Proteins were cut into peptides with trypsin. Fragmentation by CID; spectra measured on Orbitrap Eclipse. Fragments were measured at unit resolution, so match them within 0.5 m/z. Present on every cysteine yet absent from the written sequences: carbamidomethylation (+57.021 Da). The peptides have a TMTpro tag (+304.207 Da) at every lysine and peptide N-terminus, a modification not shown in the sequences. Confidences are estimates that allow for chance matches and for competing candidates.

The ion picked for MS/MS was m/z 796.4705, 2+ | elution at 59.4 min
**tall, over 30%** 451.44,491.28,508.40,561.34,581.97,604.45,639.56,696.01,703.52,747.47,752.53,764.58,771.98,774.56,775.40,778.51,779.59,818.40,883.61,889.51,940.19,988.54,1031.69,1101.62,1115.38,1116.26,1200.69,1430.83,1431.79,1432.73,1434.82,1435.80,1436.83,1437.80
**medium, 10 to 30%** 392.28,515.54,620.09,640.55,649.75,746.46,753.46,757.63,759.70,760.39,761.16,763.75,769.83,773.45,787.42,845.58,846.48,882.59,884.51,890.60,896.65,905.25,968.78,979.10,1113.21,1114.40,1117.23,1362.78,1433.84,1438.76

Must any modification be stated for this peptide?
No modifications to list.

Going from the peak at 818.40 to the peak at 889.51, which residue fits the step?
For a gap of 71.11, the match is alanine (A), with residue mass 71.04.

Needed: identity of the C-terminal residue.
Arginine (R).

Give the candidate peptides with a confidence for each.
SVLVAAGETATLR - 0.99

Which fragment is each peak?
392.28 b1; 491.28 b2; 561.34 y5; 604.45 b3; 703.52 b4; 746.46 a5; 747.47 y7; 774.56 b5; 775.40 b5+i; 787.42 p-H2O²⁺; 818.40 y8; 845.58 b6; 889.51 y9; 890.60 y9+i; 988.54 y10; 1031.69 b8; 1101.62 y11; 1200.69 y12

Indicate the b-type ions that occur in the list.
b1, b2, b3, b4, b5, b6 and b8.

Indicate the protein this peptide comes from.
Tyrosine-protein phosphatase non-receptor type substrate 1 (SIRPA, P78324), residues 42 to 54.

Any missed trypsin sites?
The peptide contains none.